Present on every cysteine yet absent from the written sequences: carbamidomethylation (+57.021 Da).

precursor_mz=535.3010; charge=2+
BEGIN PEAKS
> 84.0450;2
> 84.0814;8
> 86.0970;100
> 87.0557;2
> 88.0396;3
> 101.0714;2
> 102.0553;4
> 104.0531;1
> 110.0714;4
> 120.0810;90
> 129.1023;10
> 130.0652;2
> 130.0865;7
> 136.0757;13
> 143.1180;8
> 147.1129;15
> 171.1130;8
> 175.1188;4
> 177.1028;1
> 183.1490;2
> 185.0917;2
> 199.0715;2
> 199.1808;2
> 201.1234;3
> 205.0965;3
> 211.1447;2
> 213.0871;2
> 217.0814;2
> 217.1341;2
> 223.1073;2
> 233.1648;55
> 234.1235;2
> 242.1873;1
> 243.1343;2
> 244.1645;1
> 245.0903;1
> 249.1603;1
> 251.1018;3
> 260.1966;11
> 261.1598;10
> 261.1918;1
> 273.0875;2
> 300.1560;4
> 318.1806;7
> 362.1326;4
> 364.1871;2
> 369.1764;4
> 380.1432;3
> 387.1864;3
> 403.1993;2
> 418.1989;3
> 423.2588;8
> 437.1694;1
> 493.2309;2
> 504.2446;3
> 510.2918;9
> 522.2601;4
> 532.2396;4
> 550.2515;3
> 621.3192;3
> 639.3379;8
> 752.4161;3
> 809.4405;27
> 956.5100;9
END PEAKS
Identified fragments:
ion	m/z
y1	147.11
y2	260.20
y3	423.26
y4	510.29
y5	639.34
y6	752.42
y7	809.44
y8	956.51
b2	261.16
b3	318.18
y1-H2O	129.10
y1-NH3	130.09
y2-H2O	242.19
y5-H2O	621.32
a2	233.16
int(GI-CO)	143.12
int(GI)	171.11
int(FG-CO)	177.10
int(ES-H2O)	199.07
int(FG)	205.10
int(ES)	217.08
int(SY-CO)	223.11
int(IE)	243.13
int(SY)	251.10
int(GIE)	300.16
int(ESY-H2O)	362.13
int(SYL)	364.19
int(ESY)	380.14
int(GIES)	387.19
int(IESY)	493.23
immonium E-H2O	84.05
immonium K-NH3	84.08
immonium L/I	86.10
immonium E	102.06
immonium F	120.08
immonium Y	136.08
Rank 1: LFGIESYLK, confident, 99%
Modified residues: none
Chemical formula: C52H80N10O14
Theoretical neutral mass: 1068.5855 Da
Intensity explained: 87%
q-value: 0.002
Source protein: FAD/NAD(P)-binding domain-containing protein (sqrd-1, O62133)
Residues: 253-261
Measured neutral mass: 1068.587 Da

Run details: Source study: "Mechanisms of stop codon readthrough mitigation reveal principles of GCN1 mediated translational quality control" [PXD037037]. Organisms in this study: Caenorhabditis elegans and Homo sapiens. Digestion was done with trypsin. Spectra were acquired by HCD fragmentation; the instrument was Q Exactive HF.